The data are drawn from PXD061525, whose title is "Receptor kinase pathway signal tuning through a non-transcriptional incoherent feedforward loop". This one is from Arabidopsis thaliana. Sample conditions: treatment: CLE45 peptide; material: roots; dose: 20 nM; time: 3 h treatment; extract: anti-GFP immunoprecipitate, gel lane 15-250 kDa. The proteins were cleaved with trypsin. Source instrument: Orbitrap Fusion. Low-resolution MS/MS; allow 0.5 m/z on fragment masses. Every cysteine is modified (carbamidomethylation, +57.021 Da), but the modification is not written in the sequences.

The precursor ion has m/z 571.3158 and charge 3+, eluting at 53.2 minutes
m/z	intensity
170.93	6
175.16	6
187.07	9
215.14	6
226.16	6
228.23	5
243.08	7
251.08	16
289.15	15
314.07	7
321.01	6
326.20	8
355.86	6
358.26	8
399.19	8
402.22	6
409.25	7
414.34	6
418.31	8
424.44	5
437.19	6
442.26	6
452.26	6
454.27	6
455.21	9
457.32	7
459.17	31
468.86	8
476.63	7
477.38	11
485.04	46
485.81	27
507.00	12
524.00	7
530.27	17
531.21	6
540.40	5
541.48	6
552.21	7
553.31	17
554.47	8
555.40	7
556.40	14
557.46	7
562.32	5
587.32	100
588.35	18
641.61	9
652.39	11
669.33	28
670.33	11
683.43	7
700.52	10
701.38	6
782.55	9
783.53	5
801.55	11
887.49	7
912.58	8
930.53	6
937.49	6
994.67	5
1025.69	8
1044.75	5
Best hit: VDVQNIIETLGAGLGGR, probability 0.99
Elemental formula: C73H126N22O25
Monoisotopic mass: 1710.9264 Da
Precursor error: -0.5 ppm
Bonds covered: 12 of 16
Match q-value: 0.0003
Order not fixed by the main ion series: V1-V3, Q4-N5
Fragment ions:
170.93	6	unknown
175.16	6	y1
187.07	9	a2
215.14	6	unknown
226.16	6	unknown
228.23	5	unknown
243.08	7	unknown
251.08	16	unknown
289.15	15	y3
314.07	7	b3
321.01	6	unknown
326.20	8	unknown
355.86	6	unknown
358.26	8	unknown
399.19	8	unknown
402.22	6	y4
409.25	7	unknown
414.34	6	unknown
418.31	8	unknown
424.44	5	unknown
437.19	6	unknown
442.26	6	unknown
452.26	6	unknown
454.27	6	unknown
455.21	9	unknown
457.32	7	unknown
459.17	31	y5
468.86	8	unknown
476.63	7	unknown
477.38	11	unknown
485.04	46	unknown
485.81	27	unknown
507.00	12	b9^2
524.00	7	unknown
530.27	17	y6
531.21	6	y6 M+1
540.40	5	unknown
541.48	6	unknown
552.21	7	unknown
553.31	17	unknown
554.47	8	unknown
555.40	7	unknown
556.40	14	b5
557.46	7	b5 M+1
562.32	5	unknown
587.32	100	y7
588.35	18	y7 M+1
641.61	9	unknown
652.39	11	b6-NH3
669.33	28	b6
670.33	11	b6 M+1
683.43	7	unknown
700.52	10	unknown
701.38	6	unknown
782.55	9	b7
783.53	5	b7 M+1
801.55	11	y9
887.49	7	unknown
912.58	8	unknown
930.53	6	y10
937.49	6	unknown
994.67	5	unknown
1025.69	8	unknown
1044.75	5	unknown